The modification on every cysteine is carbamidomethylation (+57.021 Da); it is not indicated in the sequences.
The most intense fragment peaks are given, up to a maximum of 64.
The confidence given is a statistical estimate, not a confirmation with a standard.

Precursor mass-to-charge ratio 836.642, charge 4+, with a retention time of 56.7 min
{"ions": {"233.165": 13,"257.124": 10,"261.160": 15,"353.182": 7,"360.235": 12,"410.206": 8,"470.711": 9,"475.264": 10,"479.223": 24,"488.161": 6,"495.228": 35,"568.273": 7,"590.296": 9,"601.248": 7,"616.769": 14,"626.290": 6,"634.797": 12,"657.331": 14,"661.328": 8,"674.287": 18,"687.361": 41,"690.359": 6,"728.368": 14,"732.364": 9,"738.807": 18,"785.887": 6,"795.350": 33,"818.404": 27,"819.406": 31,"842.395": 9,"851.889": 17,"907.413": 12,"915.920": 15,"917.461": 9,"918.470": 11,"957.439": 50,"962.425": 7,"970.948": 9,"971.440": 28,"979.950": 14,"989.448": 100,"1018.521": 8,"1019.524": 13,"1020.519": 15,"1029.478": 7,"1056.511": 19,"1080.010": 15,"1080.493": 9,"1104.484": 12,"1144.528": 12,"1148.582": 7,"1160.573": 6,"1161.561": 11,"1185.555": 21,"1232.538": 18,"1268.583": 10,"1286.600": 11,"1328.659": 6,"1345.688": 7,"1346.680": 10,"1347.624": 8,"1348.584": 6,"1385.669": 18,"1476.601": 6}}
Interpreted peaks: [(257.124, "internal-QQ"), (360.235, "y3"), (470.711, "b9-NH3^2"), (475.264, "y4"), (479.223, "b9^2"), (495.228, "y9^2"), (590.296, "y5"), (616.769, "y12^2"), (634.797, "b12-H2O^2"), (657.331, "b6"), (661.328, "y6"), (674.287, "y13^2"), (728.368, "b7"), (732.364, "y7"), (738.807, "y14^2"), (795.350, "y15^2"), (851.889, "y16^2"), (907.413, "y17-NH3^2"), (915.920, "y17^2"), (957.439, "b9"), (970.948, "y18-H2O^2"), (971.440, "y9-H2O"), (979.950, "y18^2"), (989.448, "y9"), (1029.478, "y19^2"), (1056.511, "b10"), (1080.010, "y20^2"), (1104.484, "y10"), (1144.528, "y21^2"), (1185.555, "b11"), (1232.538, "y12"), (1268.583, "b12-H2O"), (1286.600, "b12"), (1385.669, "b13"), (1476.601, "y14")]
Sequence: LRDSANANDVETVQQLLEDGADPCAADDKGR (0.99)
Explained intensity: 67% | Bonds covered: 20 of 30 | Protein: Ankyrin repeat domain-containing protein 54 (ANKRD54, Q6NXT1) | Location: 114-144 | Organism: Homo sapiens | Precursor neutral mass: 3342.539 Da | Order taken from the database: L1-N6, N8-D9, G20-A21, P23-C24, K29-R31

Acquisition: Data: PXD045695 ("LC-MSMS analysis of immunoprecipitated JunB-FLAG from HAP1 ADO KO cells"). Sample: Homo sapiens. The peptides come from proteins digested with trypsin. MS instrument: Orbitrap Eclipse | fragmentation: HCD.